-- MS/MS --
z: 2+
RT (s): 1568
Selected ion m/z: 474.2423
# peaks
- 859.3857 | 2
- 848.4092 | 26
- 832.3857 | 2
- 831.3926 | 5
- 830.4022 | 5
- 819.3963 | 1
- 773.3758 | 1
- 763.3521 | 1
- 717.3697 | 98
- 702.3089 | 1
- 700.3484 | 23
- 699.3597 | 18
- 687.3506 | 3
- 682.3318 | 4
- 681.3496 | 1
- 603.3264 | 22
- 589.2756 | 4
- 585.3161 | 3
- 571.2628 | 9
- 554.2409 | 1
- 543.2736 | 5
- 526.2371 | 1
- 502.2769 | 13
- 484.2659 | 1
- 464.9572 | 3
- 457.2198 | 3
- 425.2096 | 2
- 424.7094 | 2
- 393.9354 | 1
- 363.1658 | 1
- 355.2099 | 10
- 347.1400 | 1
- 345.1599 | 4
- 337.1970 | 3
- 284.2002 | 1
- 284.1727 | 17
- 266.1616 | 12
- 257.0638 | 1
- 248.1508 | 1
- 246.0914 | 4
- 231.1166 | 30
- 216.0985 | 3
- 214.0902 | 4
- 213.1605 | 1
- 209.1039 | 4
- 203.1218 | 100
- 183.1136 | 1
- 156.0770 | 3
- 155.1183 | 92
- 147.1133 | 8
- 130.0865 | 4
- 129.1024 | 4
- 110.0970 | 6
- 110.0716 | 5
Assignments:
  203.12 a2
  717.37 y6
  231.12 b2
  848.41 y7
  700.35 y6-NH3
  603.33 y5
  699.36 y6-H2O
  284.17 y2
  502.28 y4
  266.16 y2-H2O
  355.21 y3
  147.11 y1
  110.07 imm H
  830.40 y7-H2O
  129.10 y1-H2O
  345.16 b3
  209.10 int. AH
  246.09 int. MN
  130.09 y1-NH3
  457.22 int. TFAH
  216.10 int. NT
  585.32 y5-H2O
  337.20 y3-H2O
  425.21 y7++ M+1
  424.71 y7++
  347.14 int. MNT
  363.17 int. NTF
  484.27 y4-H2O
First choice: VMNTFAHK (very high, 99%)
Modifications: none; Molecular formula: C42H66N12O11S; Calculated monoisotopic mass: 946.4695 Da; Share of listed intensity explained: 73%; Protein match: Heat shock protein beta-7 (HSPB7, Q9UBY9); Taxon: Homo sapiens; Neutral mass: 946.470 Da; Order taken from the database: none

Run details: The origin of the sample is Homo sapiens. Fragmentation method: HCD.